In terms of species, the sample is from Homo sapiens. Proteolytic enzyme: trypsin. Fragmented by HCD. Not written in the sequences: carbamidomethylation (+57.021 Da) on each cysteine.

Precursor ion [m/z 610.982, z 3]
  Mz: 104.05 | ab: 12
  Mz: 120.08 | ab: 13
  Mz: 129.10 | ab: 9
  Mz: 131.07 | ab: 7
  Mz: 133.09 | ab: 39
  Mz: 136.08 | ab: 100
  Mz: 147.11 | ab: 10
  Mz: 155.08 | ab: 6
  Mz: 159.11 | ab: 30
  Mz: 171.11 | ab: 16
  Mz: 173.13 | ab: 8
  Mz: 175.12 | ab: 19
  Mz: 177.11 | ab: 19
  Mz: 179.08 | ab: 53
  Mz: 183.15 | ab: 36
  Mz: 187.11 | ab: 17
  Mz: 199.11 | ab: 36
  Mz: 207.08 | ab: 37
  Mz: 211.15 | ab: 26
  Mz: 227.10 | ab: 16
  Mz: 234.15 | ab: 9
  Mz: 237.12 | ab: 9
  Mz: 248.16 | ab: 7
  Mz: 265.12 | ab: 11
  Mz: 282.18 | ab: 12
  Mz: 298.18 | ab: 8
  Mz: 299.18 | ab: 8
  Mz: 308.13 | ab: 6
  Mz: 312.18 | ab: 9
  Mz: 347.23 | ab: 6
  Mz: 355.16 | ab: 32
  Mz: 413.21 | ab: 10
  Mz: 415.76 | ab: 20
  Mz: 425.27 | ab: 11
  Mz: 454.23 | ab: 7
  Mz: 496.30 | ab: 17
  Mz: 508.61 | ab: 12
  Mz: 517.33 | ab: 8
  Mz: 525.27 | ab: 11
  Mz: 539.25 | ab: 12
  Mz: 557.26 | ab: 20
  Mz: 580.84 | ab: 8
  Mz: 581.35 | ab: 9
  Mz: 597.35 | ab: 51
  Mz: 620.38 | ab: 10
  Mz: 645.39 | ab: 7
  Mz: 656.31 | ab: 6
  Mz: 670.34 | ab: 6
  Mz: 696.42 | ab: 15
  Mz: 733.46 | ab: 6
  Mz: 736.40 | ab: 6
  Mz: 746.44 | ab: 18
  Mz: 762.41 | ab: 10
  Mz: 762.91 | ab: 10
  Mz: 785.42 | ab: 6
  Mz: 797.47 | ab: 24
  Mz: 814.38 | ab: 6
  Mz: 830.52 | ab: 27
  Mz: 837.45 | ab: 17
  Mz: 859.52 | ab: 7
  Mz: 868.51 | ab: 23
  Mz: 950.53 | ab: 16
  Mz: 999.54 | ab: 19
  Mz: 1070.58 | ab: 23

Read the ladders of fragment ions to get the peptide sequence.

For the precursor at m/z 610.982 in charge state 3+, the neutral mass is 1829.924 Da.

y series, read from the C-terminus, starting from water plus a proton (19.018):
y1 175.12: +156.10 = R
y2 312.18: +137.06 = H
y3 425.27: +113.09 = L/I
y4 496.30: +71.03 = A
y5 597.35: +101.05 = T
y6 696.42: +99.07 = V
y7 797.47: +101.05 = T
y8 868.51: +71.04 = A
y9 999.54: +131.03 = M
y10 1070.58: +71.04 = A
From the final y ion to the whole peptide (MH+): 760.35 = residues not identified by this step

For the b series, read from the N-terminus and start from a proton (1.007):
b1 207.08: +206.07 = Y with the terminal +43.01
b2 308.13: +101.05 = T

Given the precursor mass, the b ion at 308.13 and the y ion at 1070.58 break bonds that are 453.23 apart: residues not identified by this step

The steps fix [Carbamyl]-YT[453.23]AMATVTALHR, where a mass stands for residues that they leave open. Leu and Ile weigh the same, so both are written L.

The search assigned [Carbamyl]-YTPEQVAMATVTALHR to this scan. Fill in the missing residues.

453.23: PEQV, 453.222 by calculation
The whole peptide comes to 1829.909 Da, against 1829.924 measured.

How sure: 99%
Matched peaks: 136.08 Y immonium, 179.08 a1+, 597.35 y5+, 207.08 b1+, 199.11 int TP, 355.16 int PEQ, 797.47 y7+, 868.51 y8+, 1070.58 y10+, 999.54 y9+, 175.12 y1+, 496.30 y4+, 227.10 int PE, 171.11 int VA, 696.42 y6+, 104.05 M immonium, 508.61 y14+++, 425.27 y3+, 762.91 y14++ iso1, 762.41 y14++, 312.18 y2+, 299.18 y5++, 454.23 int PEQV, 656.31 int PEQVAM, 814.38 b7-H2O+, 308.13 b2+